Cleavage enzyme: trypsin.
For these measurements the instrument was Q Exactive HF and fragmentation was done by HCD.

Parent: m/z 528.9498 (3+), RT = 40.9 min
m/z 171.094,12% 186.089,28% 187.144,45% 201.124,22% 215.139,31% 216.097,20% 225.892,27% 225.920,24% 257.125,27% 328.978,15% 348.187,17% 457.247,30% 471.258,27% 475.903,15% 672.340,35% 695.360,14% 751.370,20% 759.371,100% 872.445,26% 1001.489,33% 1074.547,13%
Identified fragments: 186.089 [internal GQ], 187.144 [a2], 201.124 [internal LS], 215.139 [b2], 216.097 [internal SQ], 257.125 [internal GQA], 457.247 [y3], 471.258 [b5], 672.340 [y5], 759.371 [y6], 872.445 [y7], 1001.489 [y8]
Leading candidate: TLGQALELSSQFYK (secure)
Modified residues: none
Formula: C72H113N17O23
Calculated mass: 1583.8195 Da
Mass error: +5.1 ppm
Intensity explained: 73%
Bond coverage: 7 of 13
Measured neutral mass: 1583.828 Da